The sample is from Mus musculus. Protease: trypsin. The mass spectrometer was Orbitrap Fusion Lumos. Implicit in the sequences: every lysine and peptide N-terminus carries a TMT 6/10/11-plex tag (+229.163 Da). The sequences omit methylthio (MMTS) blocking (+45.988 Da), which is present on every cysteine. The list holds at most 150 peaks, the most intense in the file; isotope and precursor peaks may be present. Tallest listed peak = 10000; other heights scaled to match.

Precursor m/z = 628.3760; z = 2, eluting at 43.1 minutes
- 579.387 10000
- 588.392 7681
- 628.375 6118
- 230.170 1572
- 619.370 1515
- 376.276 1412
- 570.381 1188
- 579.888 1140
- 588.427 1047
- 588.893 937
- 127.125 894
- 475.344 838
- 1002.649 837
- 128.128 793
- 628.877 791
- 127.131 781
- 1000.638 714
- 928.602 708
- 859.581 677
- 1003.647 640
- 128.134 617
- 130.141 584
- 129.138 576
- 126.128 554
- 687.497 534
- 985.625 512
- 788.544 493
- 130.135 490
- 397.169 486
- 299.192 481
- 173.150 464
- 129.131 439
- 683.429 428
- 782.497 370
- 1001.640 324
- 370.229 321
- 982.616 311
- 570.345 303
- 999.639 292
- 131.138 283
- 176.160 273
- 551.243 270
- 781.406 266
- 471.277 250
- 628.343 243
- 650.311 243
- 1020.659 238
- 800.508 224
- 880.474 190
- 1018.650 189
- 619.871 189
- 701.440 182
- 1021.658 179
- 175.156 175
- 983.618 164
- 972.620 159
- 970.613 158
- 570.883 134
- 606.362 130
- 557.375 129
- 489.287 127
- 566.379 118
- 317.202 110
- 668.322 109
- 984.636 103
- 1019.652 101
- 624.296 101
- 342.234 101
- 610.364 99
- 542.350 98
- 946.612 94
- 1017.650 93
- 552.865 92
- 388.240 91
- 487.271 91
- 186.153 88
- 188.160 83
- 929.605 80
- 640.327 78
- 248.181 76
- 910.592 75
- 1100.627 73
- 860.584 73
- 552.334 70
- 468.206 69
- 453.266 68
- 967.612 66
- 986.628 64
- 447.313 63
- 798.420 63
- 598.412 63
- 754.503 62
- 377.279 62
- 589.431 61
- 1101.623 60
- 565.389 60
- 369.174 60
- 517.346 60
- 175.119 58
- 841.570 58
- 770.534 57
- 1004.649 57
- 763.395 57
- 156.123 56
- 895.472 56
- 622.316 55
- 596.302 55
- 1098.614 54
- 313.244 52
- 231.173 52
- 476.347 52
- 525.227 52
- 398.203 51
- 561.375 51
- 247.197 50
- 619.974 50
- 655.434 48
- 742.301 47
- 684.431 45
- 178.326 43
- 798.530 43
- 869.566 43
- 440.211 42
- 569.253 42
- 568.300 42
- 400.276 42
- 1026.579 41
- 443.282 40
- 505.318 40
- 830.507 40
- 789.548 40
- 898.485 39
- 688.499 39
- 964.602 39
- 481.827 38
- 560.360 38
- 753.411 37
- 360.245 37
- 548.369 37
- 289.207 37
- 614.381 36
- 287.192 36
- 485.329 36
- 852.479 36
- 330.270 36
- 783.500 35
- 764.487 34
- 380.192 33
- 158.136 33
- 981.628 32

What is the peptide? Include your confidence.
S[Phospho]ATVLVK
Chance of being right: 99%
Other possibilities: none

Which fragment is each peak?
y(1)+ (376.276); y(2)+ (475.344); y(3)+ (588.427); y(4)+ (687.497); y(5)+ (788.544); y(6)+ (859.581); b(1)+ (397.169); b(2)+ (468.206); b(3)+ (569.253); b(4)+ (668.322); b(5)+ (781.406); b(6)+ (880.474); y(5)-H2O+ (770.534); y(6)-H2O+ (841.570); b(2)-H3PO4+ (370.229); b(3)-H3PO4+ (471.277); b(3)-H2O+ (551.243); b(4)-H3PO4+ (570.345); b(4)-H2O+ (650.311); b(5)-H3PO4+ (683.429); b(5)-H2O+ (763.395); b(6)-H3PO4+ (782.497); a(1)+ (369.174); a(2)+ (440.211); a(4)+ (640.327); a(5)+ (753.411); a(6)+ (852.479); precursor-H3PO4++ (579.387); precursor-H2O++ (619.370); precursor++ (628.375); whole tag (230.170); reporter ion (126.128); reporter ion (127.125); reporter ion (127.131); reporter ion (128.128); reporter ion (128.134); reporter ion (129.131); reporter ion (129.138); reporter ion (130.135); reporter ion (130.141); reporter ion (131.138); whole tag isotope (231.173); y(1)+ isotope (377.279); y(2)+ isotope (476.347); precursor-H3PO4++ isotope (579.888); y(3)+ isotope (589.431); precursor-H2O++ isotope (619.871); precursor++ isotope (628.877); b(5)-H3PO4+ isotope (684.431); y(4)+ isotope (688.499); b(6)-H3PO4+ isotope (783.500); y(5)+ isotope (789.548); y(6)+ isotope (860.584)

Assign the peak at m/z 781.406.
The m/z 781.406 peak is b(5)+, meaning the first 5 residues (SATVL), charge 1+.